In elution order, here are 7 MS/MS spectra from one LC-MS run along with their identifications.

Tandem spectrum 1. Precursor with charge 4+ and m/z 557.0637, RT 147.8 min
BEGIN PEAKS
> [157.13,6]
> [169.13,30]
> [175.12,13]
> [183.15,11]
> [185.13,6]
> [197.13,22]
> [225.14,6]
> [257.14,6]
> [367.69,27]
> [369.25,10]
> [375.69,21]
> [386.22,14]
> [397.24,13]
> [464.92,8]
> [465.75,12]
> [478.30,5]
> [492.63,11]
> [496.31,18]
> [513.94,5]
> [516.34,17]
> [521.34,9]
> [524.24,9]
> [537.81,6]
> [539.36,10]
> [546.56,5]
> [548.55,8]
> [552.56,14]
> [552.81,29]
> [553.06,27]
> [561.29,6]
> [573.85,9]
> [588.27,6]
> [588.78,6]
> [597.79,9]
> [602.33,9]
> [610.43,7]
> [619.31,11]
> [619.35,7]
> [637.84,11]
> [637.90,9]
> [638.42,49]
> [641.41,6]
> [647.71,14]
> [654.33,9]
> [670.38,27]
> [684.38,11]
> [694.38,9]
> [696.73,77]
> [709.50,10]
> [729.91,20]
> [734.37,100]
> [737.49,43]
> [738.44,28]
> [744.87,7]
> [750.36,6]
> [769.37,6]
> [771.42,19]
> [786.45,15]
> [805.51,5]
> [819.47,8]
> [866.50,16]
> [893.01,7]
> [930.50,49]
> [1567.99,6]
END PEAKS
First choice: HFRPPDSNKDLLFILTRR, 99%
From protein: DNA damage-binding protein 1 (pic, Q9XYZ5) | Precursor neutral mass: 2224.226 Da
Annotation:
BEGIN PEAKS
> [157.13,6] = n/a
> [169.13,30] = n/a
> [175.12,13] = y1
> [183.15,11] = n/a
> [185.13,6] = n/a
> [197.13,22] = n/a
> [225.14,6] = n/a
> [257.14,6] = a2
> [367.69,27] = n/a
> [369.25,10] = n/a
> [375.69,21] = b6(2+)
> [386.22,14] = n/a
> [397.24,13] = n/a
> [464.92,8] = n/a
> [465.75,12] = n/a
> [478.30,5] = n/a
> [492.63,11] = y12(3+)
> [496.31,18] = n/a
> [513.94,5] = n/a
> [516.34,17] = y8(2+)
> [521.34,9] = n/a
> [524.24,9] = n/a
> [537.81,6] = n/a
> [539.36,10] = n/a
> [546.56,5] = n/a
> [548.55,8] = n/a
> [552.56,14] = precursor-H2O(4+)
> [552.81,29] = precursor-NH3(4+)
> [553.06,27] = precursor-NH3(4+) M+1
> [561.29,6] = n/a
> [573.85,9] = y9(2+)
> [588.27,6] = n/a
> [588.78,6] = b10-H2O(2+)
> [597.79,9] = b10(2+)
> [602.33,9] = n/a
> [610.43,7] = n/a
> [619.31,11] = n/a
> [619.35,7] = n/a
> [637.84,11] = n/a
> [637.90,9] = y10(2+)
> [638.42,49] = n/a
> [641.41,6] = y5-NH3
> [647.71,14] = y16(3+)
> [654.33,9] = b11(2+)
> [670.38,27] = n/a
> [684.38,11] = b17(3+)
> [694.38,9] = n/a
> [696.73,77] = y17(3+)
> [709.50,10] = n/a
> [729.91,20] = n/a
> [734.37,100] = n/a
> [737.49,43] = n/a
> [738.44,28] = y12(2+)
> [744.87,7] = n/a
> [750.36,6] = b6
> [769.37,6] = n/a
> [771.42,19] = n/a
> [786.45,15] = n/a
> [805.51,5] = y6
> [819.47,8] = n/a
> [866.50,16] = n/a
> [893.01,7] = y15(2+)
> [930.50,49] = n/a
> [1567.99,6] = n/a
END PEAKS
Probably co-isolated: KIPISVVPVPIM[Oxidation]ETK/3 at m/z 556.33, with 524.24 [y4]; 539.36 [b5]; 638.42 [b6]; 734.37 [y6]; 737.49 [b7]; 930.50 [y8]

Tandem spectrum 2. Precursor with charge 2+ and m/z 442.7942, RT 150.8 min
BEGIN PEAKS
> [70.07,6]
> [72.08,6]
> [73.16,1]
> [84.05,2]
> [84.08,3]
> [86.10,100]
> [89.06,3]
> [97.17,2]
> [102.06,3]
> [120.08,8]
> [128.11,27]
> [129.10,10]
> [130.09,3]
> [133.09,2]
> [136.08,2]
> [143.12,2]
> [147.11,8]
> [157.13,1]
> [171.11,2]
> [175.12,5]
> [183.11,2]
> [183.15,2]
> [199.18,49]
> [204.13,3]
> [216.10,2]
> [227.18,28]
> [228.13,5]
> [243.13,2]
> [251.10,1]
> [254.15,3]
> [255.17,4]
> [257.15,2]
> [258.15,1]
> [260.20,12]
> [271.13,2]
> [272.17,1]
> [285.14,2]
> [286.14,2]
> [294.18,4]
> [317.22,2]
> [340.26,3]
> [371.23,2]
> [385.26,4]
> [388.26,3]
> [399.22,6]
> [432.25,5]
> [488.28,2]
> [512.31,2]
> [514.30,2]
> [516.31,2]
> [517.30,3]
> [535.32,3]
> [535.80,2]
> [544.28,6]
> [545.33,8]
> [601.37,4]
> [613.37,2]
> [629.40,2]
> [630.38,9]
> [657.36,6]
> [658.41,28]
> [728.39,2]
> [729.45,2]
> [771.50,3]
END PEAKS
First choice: LILLGDIK, 98%
Precursor neutral mass: 883.574 Da
Annotation:
BEGIN PEAKS
> [70.07,6] = n/a
> [72.08,6] = n/a
> [73.16,1] = n/a
> [84.05,2] = n/a
> [84.08,3] = immonium K-NH3
> [86.10,100] = immonium L/I
> [89.06,3] = n/a
> [97.17,2] = n/a
> [102.06,3] = n/a
> [120.08,8] = n/a
> [128.11,27] = n/a
> [129.10,10] = y1-H2O
> [130.09,3] = y1-NH3
> [133.09,2] = n/a
> [136.08,2] = n/a
> [143.12,2] = int. LG-CO
> [147.11,8] = y1
> [157.13,1] = n/a
> [171.11,2] = int. LG
> [175.12,5] = n/a
> [183.11,2] = n/a
> [183.15,2] = n/a
> [199.18,49] = a2
> [204.13,3] = n/a
> [216.10,2] = n/a
> [227.18,28] = b2
> [228.13,5] = n/a
> [243.13,2] = n/a
> [251.10,1] = n/a
> [254.15,3] = n/a
> [255.17,4] = n/a
> [257.15,2] = n/a
> [258.15,1] = n/a
> [260.20,12] = y2
> [271.13,2] = n/a
> [272.17,1] = n/a
> [285.14,2] = n/a
> [286.14,2] = int. LGD
> [294.18,4] = n/a
> [317.22,2] = n/a
> [340.26,3] = b3
> [371.23,2] = n/a
> [385.26,4] = n/a
> [388.26,3] = n/a
> [399.22,6] = int. LLGD
> [432.25,5] = y4
> [488.28,2] = n/a
> [512.31,2] = n/a
> [514.30,2] = n/a
> [516.31,2] = n/a
> [517.30,3] = n/a
> [535.32,3] = n/a
> [535.80,2] = n/a
> [544.28,6] = n/a
> [545.33,8] = y5
> [601.37,4] = n/a
> [613.37,2] = n/a
> [629.40,2] = n/a
> [630.38,9] = n/a
> [657.36,6] = n/a
> [658.41,28] = y6
> [728.39,2] = n/a
> [729.45,2] = n/a
> [771.50,3] = y7
END PEAKS

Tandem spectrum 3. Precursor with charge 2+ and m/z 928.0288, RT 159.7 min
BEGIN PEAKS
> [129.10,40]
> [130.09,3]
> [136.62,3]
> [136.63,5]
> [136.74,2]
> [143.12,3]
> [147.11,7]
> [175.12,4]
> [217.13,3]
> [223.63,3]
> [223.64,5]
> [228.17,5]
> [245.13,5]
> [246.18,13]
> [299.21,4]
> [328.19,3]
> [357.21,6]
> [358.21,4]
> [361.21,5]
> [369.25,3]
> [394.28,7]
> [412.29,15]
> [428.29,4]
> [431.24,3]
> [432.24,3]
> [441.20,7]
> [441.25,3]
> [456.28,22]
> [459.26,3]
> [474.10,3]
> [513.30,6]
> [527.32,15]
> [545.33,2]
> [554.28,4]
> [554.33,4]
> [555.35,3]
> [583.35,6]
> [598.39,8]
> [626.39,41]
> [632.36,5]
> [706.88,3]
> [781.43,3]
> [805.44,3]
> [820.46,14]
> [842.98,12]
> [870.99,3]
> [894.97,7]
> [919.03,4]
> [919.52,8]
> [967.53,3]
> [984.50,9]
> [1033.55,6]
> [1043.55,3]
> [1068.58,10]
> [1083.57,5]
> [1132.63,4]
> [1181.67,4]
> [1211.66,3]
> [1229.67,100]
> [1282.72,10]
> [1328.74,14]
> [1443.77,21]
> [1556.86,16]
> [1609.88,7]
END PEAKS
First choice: AVKLDVPVNSSLSLADVK, 99%
Precursor neutral mass: 1854.043 Da
Annotation:
BEGIN PEAKS
> [129.10,40] = y1-H2O
> [130.09,3] = y1-NH3
> [136.62,3] = n/a
> [136.63,5] = n/a
> [136.74,2] = n/a
> [143.12,3] = a2
> [147.11,7] = y1
> [175.12,4] = n/a
> [217.13,3] = n/a
> [223.63,3] = n/a
> [223.64,5] = n/a
> [228.17,5] = y2-H2O
> [245.13,5] = n/a
> [246.18,13] = y2
> [299.21,4] = b3
> [328.19,3] = int. LDV
> [357.21,6] = int. KLD
> [358.21,4] = n/a
> [361.21,5] = y3
> [369.25,3] = n/a
> [394.28,7] = b4-H2O
> [412.29,15] = b4
> [428.29,4] = n/a
> [431.24,3] = n/a
> [432.24,3] = y4
> [441.20,7] = n/a
> [441.25,3] = n/a
> [456.28,22] = int. VKLD
> [459.26,3] = n/a
> [474.10,3] = n/a
> [513.30,6] = n/a
> [527.32,15] = b5
> [545.33,2] = y5
> [554.28,4] = n/a
> [554.33,4] = n/a
> [555.35,3] = n/a
> [583.35,6] = n/a
> [598.39,8] = a6
> [626.39,41] = b6
> [632.36,5] = y6
> [706.88,3] = n/a
> [781.43,3] = n/a
> [805.44,3] = b16(2+)
> [820.46,14] = n/a
> [842.98,12] = y16(2+)
> [870.99,3] = n/a
> [894.97,7] = n/a
> [919.03,4] = precursor-H2O(2+)
> [919.52,8] = n/a
> [967.53,3] = n/a
> [984.50,9] = n/a
> [1033.55,6] = y10
> [1043.55,3] = n/a
> [1068.58,10] = n/a
> [1083.57,5] = n/a
> [1132.63,4] = y11
> [1181.67,4] = n/a
> [1211.66,3] = y12-H2O
> [1229.67,100] = y12
> [1282.72,10] = n/a
> [1328.74,14] = y13
> [1443.77,21] = y14
> [1556.86,16] = y15
> [1609.88,7] = b16
END PEAKS

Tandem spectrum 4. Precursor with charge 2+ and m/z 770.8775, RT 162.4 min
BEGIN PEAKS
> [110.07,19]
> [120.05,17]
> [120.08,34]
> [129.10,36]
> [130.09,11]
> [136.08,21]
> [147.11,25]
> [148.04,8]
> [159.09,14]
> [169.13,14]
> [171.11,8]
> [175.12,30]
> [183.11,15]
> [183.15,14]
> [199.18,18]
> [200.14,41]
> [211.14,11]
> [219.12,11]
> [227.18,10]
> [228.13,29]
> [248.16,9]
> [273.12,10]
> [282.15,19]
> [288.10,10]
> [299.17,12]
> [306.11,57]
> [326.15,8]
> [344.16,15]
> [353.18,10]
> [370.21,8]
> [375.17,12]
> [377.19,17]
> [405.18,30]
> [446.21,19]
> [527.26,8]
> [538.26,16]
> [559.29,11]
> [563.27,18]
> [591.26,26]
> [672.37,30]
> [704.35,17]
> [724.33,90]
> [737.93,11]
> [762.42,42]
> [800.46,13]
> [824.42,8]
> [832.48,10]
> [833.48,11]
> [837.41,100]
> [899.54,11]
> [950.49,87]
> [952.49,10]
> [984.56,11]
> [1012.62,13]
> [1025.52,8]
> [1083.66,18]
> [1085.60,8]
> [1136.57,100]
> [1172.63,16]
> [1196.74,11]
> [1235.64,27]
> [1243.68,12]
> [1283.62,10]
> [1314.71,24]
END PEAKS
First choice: ASM[Oxidation]VWIIGEYAER, 99%
From protein: AP complex subunit beta (AP-1-2beta, Q24253) | Precursor neutral mass: 1539.740 Da
Annotation:
BEGIN PEAKS
> [110.07,19] = n/a
> [120.05,17] = n/a
> [120.08,34] = n/a
> [129.10,36] = n/a
> [130.09,11] = n/a
> [136.08,21] = immonium Y
> [147.11,25] = n/a
> [148.04,8] = n/a
> [159.09,14] = immonium W
> [169.13,14] = n/a
> [171.11,8] = int. IG
> [175.12,30] = y1
> [183.11,15] = n/a
> [183.15,14] = n/a
> [199.18,18] = int. II-CO
> [200.14,41] = n/a
> [211.14,11] = n/a
> [219.12,11] = n/a
> [227.18,10] = int. II
> [228.13,29] = n/a
> [248.16,9] = n/a
> [273.12,10] = n/a
> [282.15,19] = n/a
> [288.10,10] = b3-H2O
> [299.17,12] = n/a
> [306.11,57] = b3
> [326.15,8] = n/a
> [344.16,15] = n/a
> [353.18,10] = n/a
> [370.21,8] = n/a
> [375.17,12] = n/a
> [377.19,17] = a4
> [405.18,30] = b4
> [446.21,19] = n/a
> [527.26,8] = b5-CH4SO
> [538.26,16] = y4
> [559.29,11] = n/a
> [563.27,18] = a5
> [591.26,26] = b5
> [672.37,30] = n/a
> [704.35,17] = b6
> [724.33,90] = y6
> [737.93,11] = n/a
> [762.42,42] = n/a
> [800.46,13] = n/a
> [824.42,8] = n/a
> [832.48,10] = n/a
> [833.48,11] = n/a
> [837.41,100] = y7
> [899.54,11] = n/a
> [950.49,87] = y8
> [952.49,10] = n/a
> [984.56,11] = n/a
> [1012.62,13] = n/a
> [1025.52,8] = n/a
> [1083.66,18] = n/a
> [1085.60,8] = n/a
> [1136.57,100] = y9
> [1172.63,16] = n/a
> [1196.74,11] = n/a
> [1235.64,27] = y10
> [1243.68,12] = n/a
> [1283.62,10] = n/a
> [1314.71,24] = n/a
END PEAKS
Probably co-isolated: QVAASTAQLLIAC[Nethylmaleimide]K/2 at m/z 771.42, with 147.11 [y1]; 228.13 [b2]; 299.17 [b3]; 370.21 [b4]; 375.17 [y2]; 446.21 [y3]; 559.29 [y4]; 672.37 [y5]; 984.56 [y8]; 1085.60 [y9]; 1172.63 [y10]; 1243.68 [y11]; 1314.71 [y12]

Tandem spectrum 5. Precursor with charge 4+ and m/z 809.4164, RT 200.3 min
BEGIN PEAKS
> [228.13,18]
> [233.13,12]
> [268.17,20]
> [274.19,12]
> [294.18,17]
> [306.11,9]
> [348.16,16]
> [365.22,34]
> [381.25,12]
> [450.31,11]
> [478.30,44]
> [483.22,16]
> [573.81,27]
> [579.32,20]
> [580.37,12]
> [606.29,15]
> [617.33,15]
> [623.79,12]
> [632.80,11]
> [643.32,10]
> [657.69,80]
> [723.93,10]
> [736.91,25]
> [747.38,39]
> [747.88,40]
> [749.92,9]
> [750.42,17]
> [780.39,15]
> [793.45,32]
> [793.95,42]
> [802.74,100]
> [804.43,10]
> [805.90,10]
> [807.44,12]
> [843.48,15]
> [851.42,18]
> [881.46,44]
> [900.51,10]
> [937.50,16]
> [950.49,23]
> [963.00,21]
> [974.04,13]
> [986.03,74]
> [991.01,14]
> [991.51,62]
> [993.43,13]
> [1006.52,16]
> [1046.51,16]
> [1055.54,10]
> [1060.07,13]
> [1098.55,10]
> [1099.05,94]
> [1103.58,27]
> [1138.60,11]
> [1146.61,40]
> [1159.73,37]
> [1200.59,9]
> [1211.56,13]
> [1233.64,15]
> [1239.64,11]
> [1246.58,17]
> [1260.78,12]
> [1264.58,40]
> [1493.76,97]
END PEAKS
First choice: M[Oxidation]ASASSEKGQVATPPVAIPYSPVVAHWFYK, 90%
From protein: LD21067p (PAPLA1, Q9VLS7) | Precursor neutral mass: 3233.636 Da
Annotation:
BEGIN PEAKS
> [228.13,18] = n/a
> [233.13,12] = n/a
> [268.17,20] = int. PVA
> [274.19,12] = n/a
> [294.18,17] = int. PPV
> [306.11,9] = b3
> [348.16,16] = int. PYS
> [365.22,34] = int. PPVA
> [381.25,12] = int. PVAI
> [450.31,11] = n/a
> [478.30,44] = int. PPVAI
> [483.22,16] = n/a
> [573.81,27] = y9(2+)
> [579.32,20] = n/a
> [580.37,12] = n/a
> [606.29,15] = n/a
> [617.33,15] = y10(2+)
> [623.79,12] = b13-H2O(2+)
> [632.80,11] = b13(2+)
> [643.32,10] = y4
> [657.69,80] = y17(3+)
> [723.93,10] = n/a
> [736.91,25] = n/a
> [747.38,39] = y12(2+)
> [747.88,40] = y12(2+) M+1
> [749.92,9] = n/a
> [750.42,17] = n/a
> [780.39,15] = y5
> [793.45,32] = n/a
> [793.95,42] = n/a
> [802.74,100] = n/a
> [804.43,10] = n/a
> [805.90,10] = b17-H2O(2+)
> [807.44,12] = n/a
> [843.48,15] = n/a
> [851.42,18] = y6
> [881.46,44] = n/a
> [900.51,10] = n/a
> [937.50,16] = y16(2+)
> [950.49,23] = y7
> [963.00,21] = n/a
> [974.04,13] = n/a
> [986.03,74] = y17(2+)
> [991.01,14] = n/a
> [991.51,62] = n/a
> [993.43,13] = b10
> [1006.52,16] = n/a
> [1046.51,16] = n/a
> [1055.54,10] = n/a
> [1060.07,13] = n/a
> [1098.55,10] = n/a
> [1099.05,94] = n/a
> [1103.58,27] = n/a
> [1138.60,11] = n/a
> [1146.61,40] = y9
> [1159.73,37] = n/a
> [1200.59,9] = b13-CH4SO
> [1211.56,13] = n/a
> [1233.64,15] = y10
> [1239.64,11] = n/a
> [1246.58,17] = b13-H2O
> [1260.78,12] = n/a
> [1264.58,40] = b13
> [1493.76,97] = y12
END PEAKS

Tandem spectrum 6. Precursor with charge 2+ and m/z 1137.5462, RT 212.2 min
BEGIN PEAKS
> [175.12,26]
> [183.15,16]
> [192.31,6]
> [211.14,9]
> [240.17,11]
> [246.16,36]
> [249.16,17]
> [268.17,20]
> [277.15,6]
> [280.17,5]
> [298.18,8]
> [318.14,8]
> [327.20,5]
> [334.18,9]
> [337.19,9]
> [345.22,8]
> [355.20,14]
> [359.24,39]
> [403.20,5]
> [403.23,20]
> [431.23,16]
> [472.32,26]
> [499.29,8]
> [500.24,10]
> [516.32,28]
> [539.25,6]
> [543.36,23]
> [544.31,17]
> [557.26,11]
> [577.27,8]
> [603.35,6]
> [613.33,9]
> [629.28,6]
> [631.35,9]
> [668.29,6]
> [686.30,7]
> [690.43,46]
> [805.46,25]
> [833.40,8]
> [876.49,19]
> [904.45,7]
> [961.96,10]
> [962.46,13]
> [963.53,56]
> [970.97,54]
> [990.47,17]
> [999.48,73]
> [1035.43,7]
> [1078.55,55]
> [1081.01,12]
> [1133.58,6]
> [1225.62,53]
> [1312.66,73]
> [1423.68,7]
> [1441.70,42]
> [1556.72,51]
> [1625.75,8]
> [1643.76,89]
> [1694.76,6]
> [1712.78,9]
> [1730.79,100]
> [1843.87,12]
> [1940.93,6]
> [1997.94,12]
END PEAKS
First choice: LYGPLSSDESFDSADFALLAR, 99%
From protein: UDP-glucose:glycoprotein glucosyltransferase (Uggt, Q09332) | Precursor neutral mass: 2273.078 Da
Annotation:
BEGIN PEAKS
> [175.12,26] = y1
> [183.15,16] = int. PL-CO
> [192.31,6] = n/a
> [211.14,9] = int. PL
> [240.17,11] = n/a
> [246.16,36] = y2
> [249.16,17] = a2
> [268.17,20] = int. GPL
> [277.15,6] = b2
> [280.17,5] = int. PLS-H2O
> [298.18,8] = int. PLS
> [318.14,8] = int. YGP
> [327.20,5] = n/a
> [334.18,9] = b3
> [337.19,9] = n/a
> [345.22,8] = n/a
> [355.20,14] = int. GPLS
> [359.24,39] = y3
> [403.20,5] = n/a
> [403.23,20] = a4
> [431.23,16] = b4
> [472.32,26] = y4
> [499.29,8] = n/a
> [500.24,10] = n/a
> [516.32,28] = a5
> [539.25,6] = n/a
> [543.36,23] = y5
> [544.31,17] = b5
> [557.26,11] = n/a
> [577.27,8] = n/a
> [603.35,6] = a6
> [613.33,9] = b6-H2O
> [629.28,6] = int. PLSSDE
> [631.35,9] = b6
> [668.29,6] = n/a
> [686.30,7] = n/a
> [690.43,46] = y6
> [805.46,25] = y7
> [833.40,8] = b8
> [876.49,19] = y8
> [904.45,7] = n/a
> [961.96,10] = y18-H2O(2+)
> [962.46,13] = b9
> [963.53,56] = y9
> [970.97,54] = y18(2+)
> [990.47,17] = y19-H2O(2+)
> [999.48,73] = y19(2+)
> [1035.43,7] = n/a
> [1078.55,55] = y10
> [1081.01,12] = y20(2+)
> [1133.58,6] = n/a
> [1225.62,53] = y11
> [1312.66,73] = y12
> [1423.68,7] = y13-H2O
> [1441.70,42] = y13
> [1556.72,51] = y14
> [1625.75,8] = y15-H2O
> [1643.76,89] = y15
> [1694.76,6] = n/a
> [1712.78,9] = y16-H2O
> [1730.79,100] = y16
> [1843.87,12] = y17
> [1940.93,6] = y18
> [1997.94,12] = y19
END PEAKS

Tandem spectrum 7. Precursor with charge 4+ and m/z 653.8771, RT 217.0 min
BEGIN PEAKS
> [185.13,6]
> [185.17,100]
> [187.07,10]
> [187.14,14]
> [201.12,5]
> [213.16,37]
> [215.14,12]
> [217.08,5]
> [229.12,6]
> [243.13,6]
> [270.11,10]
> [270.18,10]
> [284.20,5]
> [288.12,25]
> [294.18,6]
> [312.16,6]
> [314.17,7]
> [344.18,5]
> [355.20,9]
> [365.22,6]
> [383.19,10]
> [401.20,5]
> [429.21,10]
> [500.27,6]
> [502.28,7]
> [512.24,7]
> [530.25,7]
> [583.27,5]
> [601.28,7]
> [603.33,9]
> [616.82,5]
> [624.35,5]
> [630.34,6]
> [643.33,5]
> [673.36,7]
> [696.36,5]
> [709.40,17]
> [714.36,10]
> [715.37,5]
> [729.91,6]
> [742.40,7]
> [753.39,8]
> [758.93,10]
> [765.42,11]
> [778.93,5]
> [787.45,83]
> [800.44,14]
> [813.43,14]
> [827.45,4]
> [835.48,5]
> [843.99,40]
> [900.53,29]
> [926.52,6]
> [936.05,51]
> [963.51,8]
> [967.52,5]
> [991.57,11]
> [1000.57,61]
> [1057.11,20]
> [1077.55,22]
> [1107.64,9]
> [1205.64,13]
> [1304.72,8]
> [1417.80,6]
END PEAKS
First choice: VIADTLEALLGVIVKNYGLQHAFK, 99%
Precursor neutral mass: 2611.479 Da
Annotation:
BEGIN PEAKS
> [185.13,6] = int. IA
> [185.17,100] = a2
> [187.07,10] = int. AD
> [187.14,14] = int. TL-CO
> [201.12,5] = n/a
> [213.16,37] = b2
> [215.14,12] = int. TL
> [217.08,5] = int. DT
> [229.12,6] = n/a
> [243.13,6] = int. LE
> [270.11,10] = int. ADT-H2O
> [270.18,10] = int. LGV
> [284.20,5] = b3
> [288.12,25] = int. ADT
> [294.18,6] = y2
> [312.16,6] = n/a
> [314.17,7] = int. LEA
> [344.18,5] = int. TLE
> [355.20,9] = n/a
> [365.22,6] = y3
> [383.19,10] = n/a
> [401.20,5] = int. IADT
> [429.21,10] = n/a
> [500.27,6] = b5
> [502.28,7] = y4
> [512.24,7] = n/a
> [530.25,7] = n/a
> [583.27,5] = n/a
> [601.28,7] = n/a
> [603.33,9] = y10(2+)
> [616.82,5] = n/a
> [624.35,5] = n/a
> [630.34,6] = y5
> [643.33,5] = n/a
> [673.36,7] = n/a
> [696.36,5] = n/a
> [709.40,17] = y12(2+)
> [714.36,10] = n/a
> [715.37,5] = n/a
> [729.91,6] = n/a
> [742.40,7] = b7
> [753.39,8] = n/a
> [758.93,10] = y13(2+)
> [765.42,11] = n/a
> [778.93,5] = y14-NH3(2+)
> [787.45,83] = y14(2+)
> [800.44,14] = y7
> [813.43,14] = b8
> [827.45,4] = n/a
> [835.48,5] = y15-NH3(2+)
> [843.99,40] = y15(2+)
> [900.53,29] = y16(2+)
> [926.52,6] = b9
> [936.05,51] = y17(2+)
> [963.51,8] = y8
> [967.52,5] = n/a
> [991.57,11] = y18-H2O(2+)
> [1000.57,61] = y18(2+)
> [1057.11,20] = y19(2+)
> [1077.55,22] = y9
> [1107.64,9] = y20(2+)
> [1205.64,13] = y10
> [1304.72,8] = y11
> [1417.80,6] = y12
END PEAKS

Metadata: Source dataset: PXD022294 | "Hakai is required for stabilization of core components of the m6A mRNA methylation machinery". Sampled organism(s): Drosophila melanogaster. Experimental condition: strain: S2R+; material: cells; genotype: control knockdown (lacZ dsRNA). Peptides were generated by digestion with trypsin. Instrument used: Q Exactive Plus. Fragmentation used: HCD.